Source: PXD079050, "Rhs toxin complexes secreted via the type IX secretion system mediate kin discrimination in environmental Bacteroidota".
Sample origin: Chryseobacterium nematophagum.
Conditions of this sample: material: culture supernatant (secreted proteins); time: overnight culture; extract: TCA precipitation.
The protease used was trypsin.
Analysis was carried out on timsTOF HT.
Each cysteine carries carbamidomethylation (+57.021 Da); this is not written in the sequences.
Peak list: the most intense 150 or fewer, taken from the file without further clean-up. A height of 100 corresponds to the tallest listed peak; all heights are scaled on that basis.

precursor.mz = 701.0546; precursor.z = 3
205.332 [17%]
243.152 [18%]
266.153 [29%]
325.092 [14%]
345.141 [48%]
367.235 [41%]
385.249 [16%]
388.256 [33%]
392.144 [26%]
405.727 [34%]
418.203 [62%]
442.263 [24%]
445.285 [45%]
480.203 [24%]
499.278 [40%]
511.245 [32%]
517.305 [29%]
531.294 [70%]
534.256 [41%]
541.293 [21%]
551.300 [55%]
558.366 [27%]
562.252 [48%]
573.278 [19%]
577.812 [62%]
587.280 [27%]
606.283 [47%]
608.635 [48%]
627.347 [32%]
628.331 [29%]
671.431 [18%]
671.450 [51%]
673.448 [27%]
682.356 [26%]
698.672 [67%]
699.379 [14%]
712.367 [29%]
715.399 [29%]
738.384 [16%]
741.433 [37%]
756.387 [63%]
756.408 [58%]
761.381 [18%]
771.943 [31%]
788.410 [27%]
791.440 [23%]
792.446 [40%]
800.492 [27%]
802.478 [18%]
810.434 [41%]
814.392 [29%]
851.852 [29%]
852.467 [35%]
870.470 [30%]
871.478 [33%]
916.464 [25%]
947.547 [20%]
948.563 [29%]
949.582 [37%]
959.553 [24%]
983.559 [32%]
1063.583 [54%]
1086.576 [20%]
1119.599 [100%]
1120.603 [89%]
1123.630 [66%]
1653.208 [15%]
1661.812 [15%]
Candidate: VAAGLESQIIGDFEIIGQIK (0.99)
Elemental formula: C95H157N23O30 | Error: -2.2 ppm | Backbone bonds with an ion: 10 of 19 | Protein match: Glutamyl-tRNA reductase (hemA, A0A3M7LFH7) | Protein positions: 108-127 | Protein's organism: Chryseobacterium nematophagum | Order not fixed by the main ion series: V1-E6, G11-D12, Q18-K20
Peak labels: 345.141 is internal-ESQ, 388.256 is y3+, 392.144 is internal-DFE, 445.285 is y4+, 541.293 is b6+, 551.300 is y10-H2O++, 558.366 is y5+, 628.331 is b7+, 671.450 is y6+, 738.384 is b8-H2O+, 756.387 is b8+, 771.943 is y14-H2O++, 800.492 is y7+, 947.547 is y8+, 1119.599 is y10+, 1120.603 is y10+ isotope